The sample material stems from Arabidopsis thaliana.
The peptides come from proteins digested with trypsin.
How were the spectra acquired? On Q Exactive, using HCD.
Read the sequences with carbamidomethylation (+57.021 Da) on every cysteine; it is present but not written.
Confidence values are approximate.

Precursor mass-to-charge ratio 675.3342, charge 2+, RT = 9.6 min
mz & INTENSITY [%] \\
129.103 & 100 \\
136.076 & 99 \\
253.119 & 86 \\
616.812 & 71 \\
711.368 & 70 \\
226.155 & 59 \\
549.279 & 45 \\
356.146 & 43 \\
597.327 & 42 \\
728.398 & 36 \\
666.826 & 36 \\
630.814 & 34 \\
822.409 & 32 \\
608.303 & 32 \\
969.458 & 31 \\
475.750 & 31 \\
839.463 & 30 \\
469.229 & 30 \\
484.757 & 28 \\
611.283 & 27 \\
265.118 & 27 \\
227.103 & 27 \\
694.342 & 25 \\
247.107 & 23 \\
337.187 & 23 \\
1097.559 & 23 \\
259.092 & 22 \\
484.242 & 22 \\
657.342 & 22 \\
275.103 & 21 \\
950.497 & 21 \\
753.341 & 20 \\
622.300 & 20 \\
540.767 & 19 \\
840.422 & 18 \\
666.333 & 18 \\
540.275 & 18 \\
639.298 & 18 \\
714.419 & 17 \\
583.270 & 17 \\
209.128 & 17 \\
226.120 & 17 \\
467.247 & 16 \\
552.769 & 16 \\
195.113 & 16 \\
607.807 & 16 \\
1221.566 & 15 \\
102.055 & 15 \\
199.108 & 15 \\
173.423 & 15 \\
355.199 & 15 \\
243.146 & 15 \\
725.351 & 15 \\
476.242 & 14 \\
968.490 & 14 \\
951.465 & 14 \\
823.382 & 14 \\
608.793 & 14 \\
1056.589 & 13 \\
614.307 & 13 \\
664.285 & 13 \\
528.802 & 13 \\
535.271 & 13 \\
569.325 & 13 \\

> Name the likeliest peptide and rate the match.
1. KPEEINKEEYA | 99%

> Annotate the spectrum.
253.119 is y2 | 639.298 is y5 | 753.341 is y6 | 1221.566 is y10 | 611.283 is y10++ | 226.155 is b2 | 355.199 is b3 | 484.242 is b4 | 597.327 is b5 | 711.368 is b6 | 839.463 is b7 | 484.757 is b8++ | 1097.559 is b9 | 549.279 is b9++ | 630.814 is b10++ | 209.128 is b2-NH3 | 337.187 is b3-H2O | 694.342 is b6-NH3 | 950.497 is b8-H2O | 475.750 is b8-H2O++ | 476.242 is b8-NH3++ | 540.275 is b9-H2O++ | 540.767 is b9-NH3++ | 622.300 is b10-NH3++ | 666.333 is precursor-H2O++ | 666.826 is precursor-NH3++ | 199.108 is internal-PE-CO | 227.103 is internal-PE | 243.146 is internal-NK | 259.092 is internal-EE | 356.146 is internal-PEE | 469.229 is internal-PEEI | 583.270 is internal-PEEIN | 102.055 is Imm-E | 136.076 is Imm-Y

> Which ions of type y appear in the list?
y2, y5, y6 and y10.